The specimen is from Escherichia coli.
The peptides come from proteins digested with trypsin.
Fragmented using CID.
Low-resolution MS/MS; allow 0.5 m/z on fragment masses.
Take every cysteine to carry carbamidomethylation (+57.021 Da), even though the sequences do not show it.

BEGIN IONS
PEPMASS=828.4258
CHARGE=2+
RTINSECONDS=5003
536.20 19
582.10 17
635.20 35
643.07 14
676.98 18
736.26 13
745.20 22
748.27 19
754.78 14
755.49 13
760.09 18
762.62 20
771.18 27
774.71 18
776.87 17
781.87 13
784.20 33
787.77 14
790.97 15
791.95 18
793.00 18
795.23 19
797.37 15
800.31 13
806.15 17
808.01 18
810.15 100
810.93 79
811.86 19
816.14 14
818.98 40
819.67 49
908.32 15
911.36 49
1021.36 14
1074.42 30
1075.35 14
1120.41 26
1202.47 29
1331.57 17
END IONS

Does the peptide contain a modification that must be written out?
The answer is no.

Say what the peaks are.
536.20 y5 | 582.10 b5 | 635.20 y6 | 745.20 b6 | 748.27 y7 | 771.18 y13²⁺ | 819.67 precursor-H2O²⁺ | 908.32 b7 | 911.36 y8 | 1021.36 b8 | 1074.42 y9 | 1075.35 y9+i | 1120.41 b9 | 1202.47 y10 | 1331.57 y11

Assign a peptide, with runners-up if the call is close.
NPLEQYYLVQGGFK
Estimated confidence: secure, 99%
Competing matches: nothing close